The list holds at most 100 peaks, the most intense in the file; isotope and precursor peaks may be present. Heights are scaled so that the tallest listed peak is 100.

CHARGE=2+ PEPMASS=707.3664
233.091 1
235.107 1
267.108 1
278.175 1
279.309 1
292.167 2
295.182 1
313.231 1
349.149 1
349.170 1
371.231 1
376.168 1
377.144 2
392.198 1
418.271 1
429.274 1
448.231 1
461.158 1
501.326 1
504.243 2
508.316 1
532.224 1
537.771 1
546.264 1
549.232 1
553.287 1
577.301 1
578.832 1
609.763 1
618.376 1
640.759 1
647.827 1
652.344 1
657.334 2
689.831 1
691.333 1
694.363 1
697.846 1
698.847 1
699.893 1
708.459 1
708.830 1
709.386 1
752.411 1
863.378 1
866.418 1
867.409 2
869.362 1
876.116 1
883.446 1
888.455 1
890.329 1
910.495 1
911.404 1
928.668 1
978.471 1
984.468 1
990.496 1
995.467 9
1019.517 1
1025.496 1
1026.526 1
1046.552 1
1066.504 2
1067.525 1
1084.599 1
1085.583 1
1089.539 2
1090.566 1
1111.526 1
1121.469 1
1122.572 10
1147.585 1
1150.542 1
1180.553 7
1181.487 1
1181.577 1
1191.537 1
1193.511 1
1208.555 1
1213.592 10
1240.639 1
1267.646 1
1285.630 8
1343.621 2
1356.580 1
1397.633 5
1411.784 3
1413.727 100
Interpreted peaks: 292.167 b2 | 504.243 b4 | 553.287 y9-NH3(2+) | 618.376 y5 | 698.847 parent-NH3(2+) | 910.495 y7 | 1122.572 y9 | 1267.646 b10 | 1285.630 y10 | 1413.727 parent
Possible sequences:
1. KYPDYESK(hib)GIK, less likely
2. KYPDYESKGIK(hib), less likely
Localization is not certain.

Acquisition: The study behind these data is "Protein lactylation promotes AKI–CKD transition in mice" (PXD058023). This one is from Mus musculus. Experimental condition: material: kidney. The protein sample was treated with trypsin for digestion. MS instrument: timsTOF Pro. The software merged each recognised isotope cluster into one peak at charge 1.